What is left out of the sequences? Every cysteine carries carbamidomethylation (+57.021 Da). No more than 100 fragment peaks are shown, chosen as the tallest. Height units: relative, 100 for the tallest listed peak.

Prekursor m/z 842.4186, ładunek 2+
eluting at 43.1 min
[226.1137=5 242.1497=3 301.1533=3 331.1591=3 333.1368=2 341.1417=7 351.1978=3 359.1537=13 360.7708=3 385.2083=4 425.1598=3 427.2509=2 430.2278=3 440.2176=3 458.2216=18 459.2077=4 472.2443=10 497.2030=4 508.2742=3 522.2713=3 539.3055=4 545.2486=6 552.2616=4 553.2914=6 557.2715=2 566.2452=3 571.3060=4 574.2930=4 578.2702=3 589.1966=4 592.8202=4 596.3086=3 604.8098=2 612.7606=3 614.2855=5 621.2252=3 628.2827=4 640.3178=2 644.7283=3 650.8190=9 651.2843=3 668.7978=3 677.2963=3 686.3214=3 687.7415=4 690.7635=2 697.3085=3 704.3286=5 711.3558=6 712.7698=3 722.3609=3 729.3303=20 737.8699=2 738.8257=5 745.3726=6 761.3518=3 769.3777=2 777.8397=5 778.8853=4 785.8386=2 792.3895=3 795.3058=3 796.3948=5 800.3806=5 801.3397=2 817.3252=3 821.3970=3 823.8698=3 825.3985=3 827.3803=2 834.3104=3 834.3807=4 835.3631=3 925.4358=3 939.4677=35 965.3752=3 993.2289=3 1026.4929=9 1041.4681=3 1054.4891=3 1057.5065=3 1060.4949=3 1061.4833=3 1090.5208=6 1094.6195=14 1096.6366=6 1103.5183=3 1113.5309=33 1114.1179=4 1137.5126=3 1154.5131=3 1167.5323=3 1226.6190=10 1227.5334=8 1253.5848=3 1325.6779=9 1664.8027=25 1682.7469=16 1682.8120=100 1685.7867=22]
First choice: DGSVVLSSPLPSCHTK
Estimated probability: 99%
Theoretical neutral mass: 1682.8298 Da
Error: -4.2 ppm
Cleavages seen: 8 of 15
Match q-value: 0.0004
Protein match: Uncharacterized protein LOC113109397 isoform X1 (LOC113109397, A0A6P6Q5E9)
Protein positions: 544-559
Peak identities: 545.2486 y4+, 729.3303 y6+ +PS, 939.4677 y8+ +PL, 1026.4929 y9+ +S, 1113.5309 y10+ +S, 557.2715 y10++, 1226.6190 y11+ +L, 1325.6779 y12+ +V, 359.1537 b4+, 458.2216 b5+ +V, 571.3060 b6+ +L, 745.3726 b8+ +SS, 769.3777 b15++, 825.3985 y7-NH3+, 604.8098 y11-H2O++, 341.1417 b4-H2O+, 440.2176 b5-H2O+, 553.2914 b6-H2O+, 640.3178 b7-H2O+, 331.1591 a4+, 430.2278 a5+, 385.2083 int(LSSP)

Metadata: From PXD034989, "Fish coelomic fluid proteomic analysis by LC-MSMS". For digestion, trypsin was used. Tandem mass spectra were obtained on timsTOF Pro.